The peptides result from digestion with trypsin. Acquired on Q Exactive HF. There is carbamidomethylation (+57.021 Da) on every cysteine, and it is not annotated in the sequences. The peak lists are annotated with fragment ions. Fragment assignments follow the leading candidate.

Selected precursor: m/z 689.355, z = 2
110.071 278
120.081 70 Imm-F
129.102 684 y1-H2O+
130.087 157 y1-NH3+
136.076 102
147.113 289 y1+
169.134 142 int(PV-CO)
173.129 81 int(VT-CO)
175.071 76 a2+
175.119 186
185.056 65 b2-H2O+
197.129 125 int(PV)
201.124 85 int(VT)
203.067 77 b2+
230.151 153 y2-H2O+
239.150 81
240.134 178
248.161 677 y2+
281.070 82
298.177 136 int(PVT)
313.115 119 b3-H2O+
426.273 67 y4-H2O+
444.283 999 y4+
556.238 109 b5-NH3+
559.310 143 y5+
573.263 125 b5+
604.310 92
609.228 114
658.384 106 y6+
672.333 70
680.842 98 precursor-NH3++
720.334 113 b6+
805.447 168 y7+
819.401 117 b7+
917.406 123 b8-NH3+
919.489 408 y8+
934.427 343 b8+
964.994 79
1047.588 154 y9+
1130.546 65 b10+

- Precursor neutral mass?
  The expression (m/z − 1.00728) × 2 evaluates to 1376.695 Da.

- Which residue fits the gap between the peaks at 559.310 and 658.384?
  Gap 99.074: valine (V), residue mass 99.068.

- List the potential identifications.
  DSQKNFVDPVTK (very strong)

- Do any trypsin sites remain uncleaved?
  1: after K4.

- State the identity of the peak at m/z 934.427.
  Peak m/z 934.427 -> b8+: the first 8 residues (DSQKNFVD), charge 1+.

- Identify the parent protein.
  Desmoplakin (DSP, P15924), residues 2167 to 2178.